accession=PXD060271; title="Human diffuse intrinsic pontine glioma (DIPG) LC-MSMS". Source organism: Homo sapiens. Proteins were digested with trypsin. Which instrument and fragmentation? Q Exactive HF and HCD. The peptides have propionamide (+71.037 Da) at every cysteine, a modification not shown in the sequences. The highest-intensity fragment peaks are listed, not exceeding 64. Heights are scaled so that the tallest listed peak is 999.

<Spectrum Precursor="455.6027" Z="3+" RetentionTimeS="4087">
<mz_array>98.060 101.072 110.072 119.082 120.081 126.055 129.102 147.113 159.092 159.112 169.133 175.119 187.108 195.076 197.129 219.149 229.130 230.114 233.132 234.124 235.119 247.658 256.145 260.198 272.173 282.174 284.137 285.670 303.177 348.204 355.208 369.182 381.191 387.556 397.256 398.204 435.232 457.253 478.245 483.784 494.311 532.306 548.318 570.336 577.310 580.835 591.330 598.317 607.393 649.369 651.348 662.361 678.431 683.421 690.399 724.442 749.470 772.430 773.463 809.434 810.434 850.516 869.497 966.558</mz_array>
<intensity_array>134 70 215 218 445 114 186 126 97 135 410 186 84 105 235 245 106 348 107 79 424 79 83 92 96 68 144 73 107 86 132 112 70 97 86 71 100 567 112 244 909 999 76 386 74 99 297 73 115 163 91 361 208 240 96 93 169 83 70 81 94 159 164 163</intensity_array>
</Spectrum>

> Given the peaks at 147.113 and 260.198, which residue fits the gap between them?
Peak-to-peak difference 113.085; matches leucine or isoleucine (L/I), residue mass 113.084.

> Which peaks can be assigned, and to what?
101.07: Q immonium, 110.07: H immonium, 129.10: y1-H2O, 147.11: y1, 230.11: b2, 247.66: y4^2+, 260.20: y2, 348.20: int. IPH, 397.26: y3, 398.20: b4-H2O, 494.31: y4, 598.32: b6-H2O, 607.39: y5, 678.43: y6, 749.47: y7, 850.52: y8

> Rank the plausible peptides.
TQVSVTAAIPHLK, probability 99%

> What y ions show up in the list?
y1, y2, y3, y4, y5, y6, y7 and y8.

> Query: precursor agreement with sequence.
Theoretical m/z = 455.6014, thus error = +2.9 ppm.

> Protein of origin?
Cyclin-dependent kinase 12 (CDK12, Q9NYV4), residues 611 to 623.

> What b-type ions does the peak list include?
b2.